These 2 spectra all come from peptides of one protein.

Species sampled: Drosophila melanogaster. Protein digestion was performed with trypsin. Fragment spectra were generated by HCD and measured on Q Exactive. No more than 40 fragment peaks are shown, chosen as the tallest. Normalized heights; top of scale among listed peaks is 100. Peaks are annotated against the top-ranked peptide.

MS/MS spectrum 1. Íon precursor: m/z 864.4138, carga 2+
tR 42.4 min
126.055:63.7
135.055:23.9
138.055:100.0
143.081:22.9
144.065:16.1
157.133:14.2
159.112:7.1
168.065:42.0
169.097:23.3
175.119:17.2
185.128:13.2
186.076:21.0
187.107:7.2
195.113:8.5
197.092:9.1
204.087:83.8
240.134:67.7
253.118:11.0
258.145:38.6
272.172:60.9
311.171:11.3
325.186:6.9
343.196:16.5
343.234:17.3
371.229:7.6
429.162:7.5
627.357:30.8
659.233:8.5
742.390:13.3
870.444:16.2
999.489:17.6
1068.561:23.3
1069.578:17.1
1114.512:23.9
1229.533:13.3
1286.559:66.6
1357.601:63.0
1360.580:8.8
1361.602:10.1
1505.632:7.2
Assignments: 157.133 -> int AI-CO; 159.112 -> a2; 169.097 -> b2-H2O; 175.119 -> y1; 185.128 -> int AI; 187.107 -> b2; 240.134 -> b3-H2O; 258.145 -> b3; 272.172 -> y2; 325.186 -> int NIP; 343.196 -> int SAIA; 343.234 -> a4; 371.229 -> b4; 627.357 -> y5; 742.390 -> y6; 870.444 -> y7; 999.489 -> y8; 1114.512 -> y9; 1229.533 -> b12; 1286.559 -> y11; 1357.601 -> y12
Rank 1: VSAIAGDDEQDQNIPR (confidence 0.99)

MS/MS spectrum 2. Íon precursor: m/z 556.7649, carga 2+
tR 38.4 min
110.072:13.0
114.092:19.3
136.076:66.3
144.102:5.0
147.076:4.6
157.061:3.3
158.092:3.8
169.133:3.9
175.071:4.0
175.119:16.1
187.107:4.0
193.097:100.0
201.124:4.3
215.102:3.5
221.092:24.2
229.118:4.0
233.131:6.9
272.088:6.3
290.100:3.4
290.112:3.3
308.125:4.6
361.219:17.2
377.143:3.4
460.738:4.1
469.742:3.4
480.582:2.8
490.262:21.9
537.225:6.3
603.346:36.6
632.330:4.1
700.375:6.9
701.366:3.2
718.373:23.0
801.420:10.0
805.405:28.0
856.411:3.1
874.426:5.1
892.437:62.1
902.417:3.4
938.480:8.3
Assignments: 136.076 -> Imm-Y; 147.076 -> int SS-CO; 157.061 -> int SS-H2O; 158.092 -> y1-NH3; 175.071 -> int SS; 175.119 -> y1; 187.107 -> int SV; 193.097 -> a2; 201.124 -> int DI-CO; 221.092 -> b2; 229.118 -> int DI; 272.088 -> int SSD-H2O; 290.100 -> int SSD; 290.112 -> b3-H2O; 308.125 -> b3; 361.219 -> y3; 377.143 -> b4-H2O; 490.262 -> y4; 603.346 -> y5; 718.373 -> y6; 805.405 -> y7; 874.426 -> y8-H2O; 892.437 -> y8
Rank 1: GYSSDIESVR (confidence 0.99)

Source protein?
Fragile X messenger ribonucleoprotein 1 homolog (Fmr1, Q9NFU0).

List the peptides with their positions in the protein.
VSAIAGDDEQDQNIPR (321-336), GYSSDIESVR (406-415).

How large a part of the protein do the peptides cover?
Coverage = 26/684 residues = 4%.